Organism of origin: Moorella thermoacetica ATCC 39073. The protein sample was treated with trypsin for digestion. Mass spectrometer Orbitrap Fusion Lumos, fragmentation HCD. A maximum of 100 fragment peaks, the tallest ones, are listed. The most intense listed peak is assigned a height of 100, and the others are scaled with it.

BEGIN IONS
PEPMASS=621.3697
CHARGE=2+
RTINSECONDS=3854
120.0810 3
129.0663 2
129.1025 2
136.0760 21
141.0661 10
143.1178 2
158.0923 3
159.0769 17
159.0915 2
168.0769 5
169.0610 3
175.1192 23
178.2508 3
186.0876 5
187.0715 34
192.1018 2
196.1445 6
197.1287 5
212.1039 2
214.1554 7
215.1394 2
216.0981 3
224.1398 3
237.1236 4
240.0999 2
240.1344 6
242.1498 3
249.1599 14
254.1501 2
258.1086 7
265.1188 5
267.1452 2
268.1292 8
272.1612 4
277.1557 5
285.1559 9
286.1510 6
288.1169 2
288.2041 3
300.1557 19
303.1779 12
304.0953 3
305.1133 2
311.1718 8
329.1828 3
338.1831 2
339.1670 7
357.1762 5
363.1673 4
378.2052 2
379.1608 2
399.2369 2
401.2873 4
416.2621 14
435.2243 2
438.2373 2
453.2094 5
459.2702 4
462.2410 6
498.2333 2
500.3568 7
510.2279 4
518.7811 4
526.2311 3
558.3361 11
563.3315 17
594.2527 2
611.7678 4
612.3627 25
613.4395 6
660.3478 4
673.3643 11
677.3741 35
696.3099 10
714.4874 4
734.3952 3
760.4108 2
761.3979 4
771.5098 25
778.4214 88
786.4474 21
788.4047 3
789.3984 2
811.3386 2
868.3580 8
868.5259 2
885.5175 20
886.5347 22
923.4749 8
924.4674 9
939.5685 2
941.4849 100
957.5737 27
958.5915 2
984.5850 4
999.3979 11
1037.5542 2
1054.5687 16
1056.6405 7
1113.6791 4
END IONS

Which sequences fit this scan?
QGVADGTIVILR (prob. 90%)

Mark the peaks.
[(175.1192, "y1"), (288.2041, "y2"), (401.2873, "y3"), (500.3568, "y4"), (613.4395, "y5"), (714.4874, "y6"), (771.5098, "y7"), (886.5347, "y8"), (957.5737, "y9"), (1056.6405, "y10"), (186.0876, "b2"), (285.1559, "b3"), (868.5259, "y8-H2O"), (939.5685, "y9-H2O"), (168.0769, "b2-H2O"), (169.0610, "b2-NH3"), (267.1452, "b3-H2O"), (268.1292, "b3-NH3"), (338.1831, "b4-H2O"), (339.1670, "b4-NH3"), (453.2094, "b5-H2O"), (510.2279, "b6-H2O"), (158.0923, "a2"), (612.3627, "precursor-H2O 2+"), (254.1501, "internal-GTI-H2O"), (272.1612, "internal-GTI")]
Probable co-eluting peptide: GEIYTNFIQR (2+), giving b2 187.0715, b3 300.1557, y2 303.1779, y3 416.2621, y4 563.3315, y5 677.3741, y6 778.4214, y7 941.4849, y8 1054.5687